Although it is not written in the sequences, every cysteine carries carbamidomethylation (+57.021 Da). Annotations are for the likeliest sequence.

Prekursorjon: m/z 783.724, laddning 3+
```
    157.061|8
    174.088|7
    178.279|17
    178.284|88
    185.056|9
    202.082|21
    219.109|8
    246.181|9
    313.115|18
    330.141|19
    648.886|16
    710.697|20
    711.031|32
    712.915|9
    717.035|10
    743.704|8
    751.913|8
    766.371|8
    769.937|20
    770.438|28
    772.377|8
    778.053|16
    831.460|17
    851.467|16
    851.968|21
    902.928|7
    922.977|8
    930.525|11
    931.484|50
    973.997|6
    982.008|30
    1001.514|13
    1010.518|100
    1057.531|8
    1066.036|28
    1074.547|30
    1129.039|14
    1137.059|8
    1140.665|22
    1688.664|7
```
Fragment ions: 246.181 [y2] | 831.460 [y8] | 930.525 [y9] | 1140.665 [y11] | 648.886 [y12^2] | 712.915 [y13^2] | 769.937 [y14^2] | 851.467 [y15^2] | 931.484 [y16^2] | 982.008 [y17^2] | 1010.518 [y18^2] | 1074.547 [y19^2] | 202.082 [b2] | 330.141 [b3] | 922.977 [y16-NH3^2] | 1001.514 [y18-H2O^2] | 1066.036 [y19-NH3^2] | 185.056 [b2-NH3] | 313.115 [b3-NH3] | 174.088 [a2] | 778.053 [precursor-NH3^3] | 770.438 [y14^2 M+1] | 851.968 [y15^2 M+1]
Assignment: SNQGTCYNQRPIVSVGNEVVK, 99%
Explained intensity: 66%
Backbone bonds with an ion: 12 of 20
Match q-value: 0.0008

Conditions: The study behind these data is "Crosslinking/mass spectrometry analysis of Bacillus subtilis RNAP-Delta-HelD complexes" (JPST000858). The sample: organism: Bacillus subtilis; material: purified RNA polymerase complex; genotype: RNAP from helD and rpoE (delta) deletion strain; treatment: none (RNAP alone); extract: SEC-enriched crosslinked peptides; fraction: SEC fraction 8. The peptides result from digestion with trypsin. MS/MS acquired on Orbitrap Fusion Lumos.